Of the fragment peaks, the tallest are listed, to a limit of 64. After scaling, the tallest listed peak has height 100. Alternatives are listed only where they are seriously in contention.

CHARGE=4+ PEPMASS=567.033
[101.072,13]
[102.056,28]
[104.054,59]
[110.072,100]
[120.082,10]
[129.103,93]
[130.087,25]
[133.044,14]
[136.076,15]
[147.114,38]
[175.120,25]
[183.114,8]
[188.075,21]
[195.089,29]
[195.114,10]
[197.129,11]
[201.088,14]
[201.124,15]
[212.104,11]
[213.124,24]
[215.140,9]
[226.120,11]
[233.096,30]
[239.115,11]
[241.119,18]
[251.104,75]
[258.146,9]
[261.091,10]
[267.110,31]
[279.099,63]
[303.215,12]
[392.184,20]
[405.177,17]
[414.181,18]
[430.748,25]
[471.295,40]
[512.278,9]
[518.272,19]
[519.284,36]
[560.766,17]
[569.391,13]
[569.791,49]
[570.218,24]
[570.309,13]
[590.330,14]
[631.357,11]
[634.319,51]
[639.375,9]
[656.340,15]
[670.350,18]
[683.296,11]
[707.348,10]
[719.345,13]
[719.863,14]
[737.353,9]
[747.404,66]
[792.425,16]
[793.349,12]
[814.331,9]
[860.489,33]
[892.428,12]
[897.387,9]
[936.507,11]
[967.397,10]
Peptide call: HESTDKEVAELQELHDKEK, probability 0.90
Mods: none | Formula: C95H153N27O37 | Monoisotopic mass: 2264.0921 Da | Explained intensity: 33% | Backbone bonds with an ion: 8 of 18 | Stretches of unproven order: H1-E2, S3-D5, K6-E7, A9-E10, L11-L14, D16-E18
Peak annotations:
147.114: y1
519.284: y4
656.340: y5
570.309: y9(2+)
670.350: y11(2+)
267.110: b2
570.218: b5
414.181: b7(2+)
129.103: y1-H2O
130.087: y1-NH3
258.146: y2-H2O
405.177: b7-H2O(2+)
239.115: a2
101.072: immonium Q
102.056: immonium E
110.072: immonium H

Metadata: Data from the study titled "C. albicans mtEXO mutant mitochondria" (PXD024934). The sample comes from Candida albicans. The digest was prepared with trypsin. How were the spectra acquired? On LTQ Orbitrap Elite, using HCD.